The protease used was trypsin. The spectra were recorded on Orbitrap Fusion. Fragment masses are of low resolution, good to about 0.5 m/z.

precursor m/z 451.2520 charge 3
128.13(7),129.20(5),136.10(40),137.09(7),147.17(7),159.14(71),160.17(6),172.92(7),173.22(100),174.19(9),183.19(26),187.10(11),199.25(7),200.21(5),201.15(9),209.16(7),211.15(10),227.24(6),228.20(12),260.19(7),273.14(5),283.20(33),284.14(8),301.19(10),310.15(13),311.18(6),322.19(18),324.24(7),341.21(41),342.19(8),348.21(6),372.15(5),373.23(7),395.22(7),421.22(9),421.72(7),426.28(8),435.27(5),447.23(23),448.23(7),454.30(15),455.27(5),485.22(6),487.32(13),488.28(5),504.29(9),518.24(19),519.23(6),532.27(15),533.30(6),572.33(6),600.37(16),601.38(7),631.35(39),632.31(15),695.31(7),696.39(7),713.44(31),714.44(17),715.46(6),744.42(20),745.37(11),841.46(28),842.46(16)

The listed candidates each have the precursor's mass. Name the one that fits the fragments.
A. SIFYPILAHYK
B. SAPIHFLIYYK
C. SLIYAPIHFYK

A = SIFYPILAHYK.

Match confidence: high, 99%
Peak labels: 136.10 Y immonium, 147.17 y(1), 173.22 a(2), 183.19 b(2)-H2O, 201.15 b(2), 211.15 y(5) 3+, 310.15 y(2), 348.21 b(3), 421.22 y(7) 2+, 447.23 y(3), 448.23 y(3) 13C, 518.24 y(4), 519.23 y(4) 13C, 631.35 y(5), 632.31 y(5) 13C, 744.42 y(6), 745.37 y(6) 13C, 841.46 y(7), 842.46 y(7) 13C